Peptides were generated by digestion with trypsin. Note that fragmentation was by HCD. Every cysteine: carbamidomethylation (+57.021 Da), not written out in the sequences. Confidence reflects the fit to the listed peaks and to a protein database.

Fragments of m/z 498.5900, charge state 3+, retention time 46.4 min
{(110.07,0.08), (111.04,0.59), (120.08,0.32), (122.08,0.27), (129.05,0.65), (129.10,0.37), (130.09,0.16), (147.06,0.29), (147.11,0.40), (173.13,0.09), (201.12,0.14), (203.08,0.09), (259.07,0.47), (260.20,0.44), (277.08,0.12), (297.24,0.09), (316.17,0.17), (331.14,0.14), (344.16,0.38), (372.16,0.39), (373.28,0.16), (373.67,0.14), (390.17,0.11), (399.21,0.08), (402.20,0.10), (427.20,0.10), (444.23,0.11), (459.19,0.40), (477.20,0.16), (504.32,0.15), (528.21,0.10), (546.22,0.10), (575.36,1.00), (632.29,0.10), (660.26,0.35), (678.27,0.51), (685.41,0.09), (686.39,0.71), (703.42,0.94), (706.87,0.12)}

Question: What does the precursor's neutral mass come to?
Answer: That works out to 1492.748 Da: (m/z − 1.00728) × 3.

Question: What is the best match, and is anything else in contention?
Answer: EM(ox)ISSNIQAMIIK
Assignment confidence: strong, 90%

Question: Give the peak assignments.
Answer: 129.10 y1-18, 130.09 y1-17, 147.11 y1, 173.13 internal IS-28, 201.12 internal IS, 203.08 internal AM, 259.07 b2-18, 260.20 y2, 277.08 b2, 316.17 internal AMI, 331.14 internal QAM, 372.16 b3-18, 373.28 y3, 390.17 b3, 402.20 internal ISSN, 444.23 internal IQAM, 459.19 b4-18, 477.20 b4, 504.32 y4, 546.22 b5-18, 575.36 y5, 660.26 b6-18, 678.27 b6, 686.39 y6-17, 703.42 y6

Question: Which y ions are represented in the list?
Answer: y1, y2, y3, y4, y5 and y6.

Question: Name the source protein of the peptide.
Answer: Diphthine--ammonia ligase (DPH6, Q7L8W6), residues 152 to 164.